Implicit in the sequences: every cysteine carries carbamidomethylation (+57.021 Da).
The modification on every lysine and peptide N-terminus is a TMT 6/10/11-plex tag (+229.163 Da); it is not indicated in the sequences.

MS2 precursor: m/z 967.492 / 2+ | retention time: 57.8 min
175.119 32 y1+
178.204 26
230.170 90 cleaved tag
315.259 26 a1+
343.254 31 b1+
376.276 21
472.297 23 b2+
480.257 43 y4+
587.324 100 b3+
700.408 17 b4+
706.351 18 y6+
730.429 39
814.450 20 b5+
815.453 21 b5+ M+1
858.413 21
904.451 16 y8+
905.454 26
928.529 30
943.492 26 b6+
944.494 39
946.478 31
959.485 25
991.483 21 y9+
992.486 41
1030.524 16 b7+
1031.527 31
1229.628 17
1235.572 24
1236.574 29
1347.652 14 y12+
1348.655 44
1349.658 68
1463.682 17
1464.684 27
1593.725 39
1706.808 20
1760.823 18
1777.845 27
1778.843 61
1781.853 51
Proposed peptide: LEDINESPTPEGFTR 99%
Calculated mass: 1932.9632 Da
Cleavages seen: 10 of 14
Neutral mass: 1932.969 Da
Stretches of unproven order: P8-T9, P10-E11, G12-T14

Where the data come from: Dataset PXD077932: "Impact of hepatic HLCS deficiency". Derived from Mus musculus. Conditions of this sample: run type: fraction series; material: liver; genotype: Hlcs floxed; time: 24 h fasted; tmt mix: eGFP-injected control and iCre-injected Hlcs liver knockout; fraction: 22. enzyme=trypsin. Acquisition: HCD on Orbitrap Fusion Lumos.